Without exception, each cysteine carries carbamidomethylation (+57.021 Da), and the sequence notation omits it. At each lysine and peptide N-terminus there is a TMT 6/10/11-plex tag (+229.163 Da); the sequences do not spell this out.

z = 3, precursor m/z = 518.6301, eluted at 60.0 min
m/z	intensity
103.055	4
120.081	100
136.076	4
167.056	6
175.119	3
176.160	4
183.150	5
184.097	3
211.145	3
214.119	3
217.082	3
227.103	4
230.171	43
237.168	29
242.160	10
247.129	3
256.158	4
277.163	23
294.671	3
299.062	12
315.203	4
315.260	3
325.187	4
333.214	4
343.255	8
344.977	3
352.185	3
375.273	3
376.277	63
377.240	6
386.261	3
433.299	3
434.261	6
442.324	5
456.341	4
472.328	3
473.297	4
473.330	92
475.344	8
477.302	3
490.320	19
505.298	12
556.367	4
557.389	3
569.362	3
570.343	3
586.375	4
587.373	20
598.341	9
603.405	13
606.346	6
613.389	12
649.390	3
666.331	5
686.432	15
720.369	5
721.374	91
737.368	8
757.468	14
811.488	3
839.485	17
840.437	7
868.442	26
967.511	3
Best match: FGATDFVNPK [confident]
PTMs: only the fixed ones; Chemical formula: C67[13C]8H114N14[15N]2O19; Bonds covered: 9 of 9; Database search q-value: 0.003; Source protein: Alcohol dehydrogenase 8b (LOC100702802, A0A669DET4); Protein positions: 269-278; Observed mass: 1552.868 Da; Specificity: one end was not made by the enzyme; Order not shown by the fragments: none
Marked peaks: 120.081 imm. F | 214.119 internal VN | 217.082 internal TD | 230.171 whole tag | 237.168 y2 2+ | 376.277 y1 | 377.240 b1 | 434.261 b2 | 473.330 y2 | 477.302 a3 | 505.298 b3 | 569.362 y3-H2O | 570.343 y3-NH3 | 587.373 y3 | 606.346 b4 | 721.374 b5 | 868.442 b6 | 967.511 b7

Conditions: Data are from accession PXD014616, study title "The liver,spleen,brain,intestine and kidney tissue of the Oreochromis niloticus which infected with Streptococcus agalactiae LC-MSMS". organism=Oreochromis niloticus niloticus. The peptides result from digestion with trypsin. These are HCD spectra acquired on Q Exactive.